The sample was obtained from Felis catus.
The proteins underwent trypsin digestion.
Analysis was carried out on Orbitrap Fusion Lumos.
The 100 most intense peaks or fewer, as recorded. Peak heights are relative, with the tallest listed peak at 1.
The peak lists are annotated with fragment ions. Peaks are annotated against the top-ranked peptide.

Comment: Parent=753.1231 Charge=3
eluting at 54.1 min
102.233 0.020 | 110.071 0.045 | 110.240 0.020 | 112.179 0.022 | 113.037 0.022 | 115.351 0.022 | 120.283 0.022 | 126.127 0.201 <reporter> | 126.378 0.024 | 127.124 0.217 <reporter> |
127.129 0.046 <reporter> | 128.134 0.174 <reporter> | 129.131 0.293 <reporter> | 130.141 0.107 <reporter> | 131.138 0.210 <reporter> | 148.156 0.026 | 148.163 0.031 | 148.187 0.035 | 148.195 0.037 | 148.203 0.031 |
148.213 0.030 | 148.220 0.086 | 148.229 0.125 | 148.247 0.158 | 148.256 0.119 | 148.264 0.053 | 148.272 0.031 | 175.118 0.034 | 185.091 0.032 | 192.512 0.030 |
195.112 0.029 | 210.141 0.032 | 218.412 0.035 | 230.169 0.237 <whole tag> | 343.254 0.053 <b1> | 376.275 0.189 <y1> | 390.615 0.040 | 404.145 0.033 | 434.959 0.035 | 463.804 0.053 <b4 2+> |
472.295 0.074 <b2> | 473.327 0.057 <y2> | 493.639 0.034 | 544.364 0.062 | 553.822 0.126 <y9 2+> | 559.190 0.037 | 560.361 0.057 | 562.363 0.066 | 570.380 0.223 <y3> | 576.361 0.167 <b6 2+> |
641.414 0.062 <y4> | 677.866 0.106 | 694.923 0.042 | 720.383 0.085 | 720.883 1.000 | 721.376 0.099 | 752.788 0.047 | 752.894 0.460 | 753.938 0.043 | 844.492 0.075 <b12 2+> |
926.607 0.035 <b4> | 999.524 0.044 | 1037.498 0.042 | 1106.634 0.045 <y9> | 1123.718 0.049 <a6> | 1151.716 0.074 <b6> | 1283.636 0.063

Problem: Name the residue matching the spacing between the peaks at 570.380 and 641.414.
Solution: The separation is 71.034, consistent with alanine (A) at residue mass 71.037.

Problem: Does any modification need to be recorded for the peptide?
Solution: Yes. Reportable: a TMT 6/10/11-plex tag on the N-terminus, a TMT 6/10/11-plex tag on K4 and a TMT 6/10/11-plex tag on K15.

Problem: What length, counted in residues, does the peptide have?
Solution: The peptide is 15 residues long.

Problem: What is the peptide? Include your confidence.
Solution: [+229.1629]-LEPK[+229.1629]PQPPAAEAPPK[+229.1629]
Assignment confidence: very high, 99%